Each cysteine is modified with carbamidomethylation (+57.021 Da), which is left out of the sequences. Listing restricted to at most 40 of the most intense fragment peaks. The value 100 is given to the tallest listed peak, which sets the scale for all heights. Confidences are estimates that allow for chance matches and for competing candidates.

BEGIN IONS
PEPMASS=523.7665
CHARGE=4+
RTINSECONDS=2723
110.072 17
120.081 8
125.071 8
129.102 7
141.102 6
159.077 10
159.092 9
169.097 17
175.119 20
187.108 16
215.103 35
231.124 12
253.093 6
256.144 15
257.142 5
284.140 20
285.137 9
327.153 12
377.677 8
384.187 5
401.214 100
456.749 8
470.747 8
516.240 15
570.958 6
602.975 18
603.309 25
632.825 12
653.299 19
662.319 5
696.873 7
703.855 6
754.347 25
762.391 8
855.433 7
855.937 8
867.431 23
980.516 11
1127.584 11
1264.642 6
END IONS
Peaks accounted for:
m/z 110.07: H immonium
m/z 120.08: F immonium
m/z 141.10: internal AP-CO
m/z 159.09: W immonium
m/z 169.10: internal AP
m/z 175.12: y1
m/z 187.11: a2
m/z 215.10: b2
m/z 253.09: internal HD
m/z 256.14: internal PW-CO
m/z 284.14: internal PW
m/z 285.14: internal HF
m/z 327.15: y5^2
m/z 377.68: y6^2
m/z 384.19: y3-NH3
m/z 401.21: y3
m/z 516.24: y4
m/z 602.98: y14^3
m/z 603.31: y14^3 13C
m/z 632.83: y10^2
m/z 653.30: y5
m/z 696.87: y11^2
m/z 754.35: y6
m/z 762.39: y12^2
m/z 855.43: y13^2
m/z 855.94: y13^2 13C
m/z 867.43: y7
m/z 980.52: y8
m/z 1127.58: y9
m/z 1264.64: y10
Best hit: VDAPWMKHFILTHDPER (confidence 99%)
PTMs: none
Molecular formula: C96H142N26O25S
Error: +0.4 ppm
Intensity explained: 87%
Source protein: D-amino-acid oxidase (DAO, P14920)
Species: Homo sapiens
Precursor neutral mass: 2091.037 Da
Stretches of unproven order: V1-D2, P15-E16

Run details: Derived from Homo sapiens. Protein cleavage by trypsin. Acquired with HCD fragmentation.